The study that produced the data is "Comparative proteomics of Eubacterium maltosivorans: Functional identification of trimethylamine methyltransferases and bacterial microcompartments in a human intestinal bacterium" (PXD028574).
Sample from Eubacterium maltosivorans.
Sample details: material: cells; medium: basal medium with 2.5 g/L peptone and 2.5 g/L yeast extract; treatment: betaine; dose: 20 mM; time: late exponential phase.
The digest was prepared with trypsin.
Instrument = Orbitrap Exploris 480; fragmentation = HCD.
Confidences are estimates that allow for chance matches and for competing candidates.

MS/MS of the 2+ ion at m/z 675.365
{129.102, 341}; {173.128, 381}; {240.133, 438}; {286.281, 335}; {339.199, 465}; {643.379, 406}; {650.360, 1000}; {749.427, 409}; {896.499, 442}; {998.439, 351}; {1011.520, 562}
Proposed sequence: (pyro)-QKVDFVAASFVR
Posterior probability: 90%
Modifications: cyclisation to pyroglutamate on the N-terminus; Calculated monoisotopic mass: 1348.7139 Da; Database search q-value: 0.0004; Protein: Pyruvate kinase (pyk, A0A4P9C721); Location: 182-193; Neutral mass: 1348.715 Da; Order not fixed by the main ion series: Q1-K2, A7-R12
Fragment ions:
  650.36 y6
  1011.52 y9
  339.20 b3
  896.50 y8
  240.13 b2
  749.43 y7